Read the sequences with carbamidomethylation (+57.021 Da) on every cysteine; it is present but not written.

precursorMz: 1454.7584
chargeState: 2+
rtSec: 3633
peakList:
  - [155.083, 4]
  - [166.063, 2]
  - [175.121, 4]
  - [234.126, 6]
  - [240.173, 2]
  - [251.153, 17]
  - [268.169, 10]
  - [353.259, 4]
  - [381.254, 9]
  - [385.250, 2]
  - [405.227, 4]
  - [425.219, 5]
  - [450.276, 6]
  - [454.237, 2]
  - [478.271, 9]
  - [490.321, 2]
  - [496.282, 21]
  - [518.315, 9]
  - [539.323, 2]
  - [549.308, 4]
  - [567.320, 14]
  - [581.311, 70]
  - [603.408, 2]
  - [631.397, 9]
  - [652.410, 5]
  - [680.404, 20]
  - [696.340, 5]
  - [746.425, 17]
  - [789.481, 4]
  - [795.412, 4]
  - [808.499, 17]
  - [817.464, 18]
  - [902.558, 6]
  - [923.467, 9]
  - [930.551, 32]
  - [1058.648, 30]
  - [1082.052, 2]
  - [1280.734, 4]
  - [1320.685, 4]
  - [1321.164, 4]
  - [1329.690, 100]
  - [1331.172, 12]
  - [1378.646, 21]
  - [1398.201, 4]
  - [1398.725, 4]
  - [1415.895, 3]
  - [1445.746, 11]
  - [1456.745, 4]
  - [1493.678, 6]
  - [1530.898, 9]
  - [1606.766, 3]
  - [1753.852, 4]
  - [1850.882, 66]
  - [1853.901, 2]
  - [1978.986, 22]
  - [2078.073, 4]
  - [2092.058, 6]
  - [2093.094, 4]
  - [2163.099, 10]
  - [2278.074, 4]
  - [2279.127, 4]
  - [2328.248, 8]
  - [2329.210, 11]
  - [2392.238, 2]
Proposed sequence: LHPGIIDAIKPFLDYYEQVDGVSYR (0.99)
Elemental formula: C136H202N32O39
Precursor mass error: +7.4 ppm
Matched intensity: 78%
Protein: Torsin-1B (TOR1B, O14657)
Measured neutral mass: 2907.502 Da
Interpreted peaks:
1329.690 → y23++
581.311 → y5
1850.882 → y15
930.551 → b9
1058.648 → b10
1978.986 → y16
1378.646 → y11
496.282 → int PGIID
817.464 → b8
746.425 → b7
251.153 → b2
567.320 → int PGIIDA
1445.746 → precursor-H2O++
2163.099 → y18
268.169 → int PGI
518.315 → b5
631.397 → b6
923.467 → y8
1530.898 → b14
381.254 → int PGII
902.558 → a9
1493.678 → y12
2092.058 → y17
425.219 → y3
696.340 → y6
1321.164 → y23-NH3++
155.083 → int PG
795.412 → y7
1320.685 → y23-H2O++
405.227 → b4
175.121 → y1
1606.766 → y13
603.408 → a6
490.321 → a5
1082.052 → y18++

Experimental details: Sample organism: Homo sapiens. Peptides were generated by digestion with trypsin. Fragmentation = HCD.